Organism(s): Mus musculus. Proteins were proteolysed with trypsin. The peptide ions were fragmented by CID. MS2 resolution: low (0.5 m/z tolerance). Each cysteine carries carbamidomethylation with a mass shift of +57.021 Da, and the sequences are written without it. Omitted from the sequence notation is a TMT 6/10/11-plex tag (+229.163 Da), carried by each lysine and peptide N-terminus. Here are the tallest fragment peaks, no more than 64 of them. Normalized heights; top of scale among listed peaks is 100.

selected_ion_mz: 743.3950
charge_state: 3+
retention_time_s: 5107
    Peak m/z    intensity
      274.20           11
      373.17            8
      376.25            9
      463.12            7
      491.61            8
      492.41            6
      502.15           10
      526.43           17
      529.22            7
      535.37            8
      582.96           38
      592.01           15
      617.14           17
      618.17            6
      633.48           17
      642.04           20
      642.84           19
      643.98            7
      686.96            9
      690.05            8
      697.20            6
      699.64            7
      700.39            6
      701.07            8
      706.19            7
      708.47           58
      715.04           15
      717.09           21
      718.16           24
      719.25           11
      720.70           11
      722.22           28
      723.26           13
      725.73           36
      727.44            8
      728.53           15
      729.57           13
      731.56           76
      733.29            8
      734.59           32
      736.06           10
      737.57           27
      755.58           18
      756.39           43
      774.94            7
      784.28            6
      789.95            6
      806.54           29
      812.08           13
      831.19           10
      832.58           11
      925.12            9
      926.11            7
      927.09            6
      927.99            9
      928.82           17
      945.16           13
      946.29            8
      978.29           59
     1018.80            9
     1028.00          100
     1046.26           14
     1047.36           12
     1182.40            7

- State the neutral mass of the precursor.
  In daltons, 2227.163, from (m/z − 1.00728) × 3.

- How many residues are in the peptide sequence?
  19 amino acid residues.

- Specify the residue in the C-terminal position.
  It is arginine (R).

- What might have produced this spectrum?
    ANNPADLGSLTNLTDEVVR (confidence 99%)

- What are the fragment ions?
  274.20 (y2); 373.17 (y3); 502.15 (y4); 529.22 (b3); 535.37 (b9²⁺); 582.96 (b10-H2O²⁺); 592.01 (b10²⁺); 617.14 (y5); 618.17 (y5 isotope); 642.04 (b11²⁺); 697.20 (b5); 701.07 (y6-NH3); 708.47 (y13²⁺); 718.16 (y6); 719.25 (y6 isotope); 737.57 (p-H2O³⁺); 756.39 (b13²⁺); 784.28 (a6); 806.54 (b14²⁺); 812.08 (b6); 831.19 (y7); 925.12 (b7); 926.11 (b7 isotope); 945.16 (y8); 946.29 (y8 isotope); 978.29 (b17²⁺); 1028.00 (b18²⁺); 1046.26 (y9); 1182.40 (b10)

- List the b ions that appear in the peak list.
  b3, b5, b6, b7, b9, b10, b11, b13, b14, b17 and b18.

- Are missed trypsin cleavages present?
  None present.

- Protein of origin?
  Zinc finger, CCHC domain containing 14 (Zcchc14, A0A9S4GT61), residues 66 to 84.

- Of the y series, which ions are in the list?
  y2, y3, y4, y5, y6, y7, y8, y9 and y13.